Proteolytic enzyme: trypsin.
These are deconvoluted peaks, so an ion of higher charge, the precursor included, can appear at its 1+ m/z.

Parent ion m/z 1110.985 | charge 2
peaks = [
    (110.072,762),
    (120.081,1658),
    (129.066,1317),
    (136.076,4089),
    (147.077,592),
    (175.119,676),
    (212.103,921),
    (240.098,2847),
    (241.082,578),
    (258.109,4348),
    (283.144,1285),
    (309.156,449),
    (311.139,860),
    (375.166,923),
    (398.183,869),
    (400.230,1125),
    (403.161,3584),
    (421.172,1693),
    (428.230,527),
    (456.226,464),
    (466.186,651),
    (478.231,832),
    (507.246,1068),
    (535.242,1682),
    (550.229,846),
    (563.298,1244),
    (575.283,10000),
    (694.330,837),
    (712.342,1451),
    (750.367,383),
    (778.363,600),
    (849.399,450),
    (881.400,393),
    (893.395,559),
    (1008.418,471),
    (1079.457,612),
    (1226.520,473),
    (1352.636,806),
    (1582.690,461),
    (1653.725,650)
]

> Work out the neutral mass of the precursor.
First m/z − 1.00728, then × 2: 2219.955 Da.

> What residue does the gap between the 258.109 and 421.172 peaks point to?
Spacing 163.063 -> tyrosine (Y), residue mass 163.063.

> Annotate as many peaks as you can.
y4 478.23
y5 575.28
y6 712.34
y7 849.40
y12 1352.64
y14 1582.69
y15 1653.73
b2 258.11
b3 421.17
y6-H2O 694.33
b2-H2O 240.10
b2-NH3 241.08
b3-H2O 403.16
b4-H2O 550.23
PN internal 212.10
YF-CO internal 283.14
PPN internal 309.16
YF internal 311.14
PYH internal 398.18
PPNF internal 456.23
PYHH internal 535.24
imm. H 110.07
imm. F 120.08
imm. Y 136.08

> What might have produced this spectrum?
EQYFADDGSVPYHHPPNFT
P(correct): 99%
Close rivals: none close

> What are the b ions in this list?
b2 and b3.

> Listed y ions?
y4, y5, y6, y7, y12, y14 and y15.

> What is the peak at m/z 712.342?
m/z: 712.342 | Ion: y6 | Description: the last 6 residues (HPPNFT), charge 1+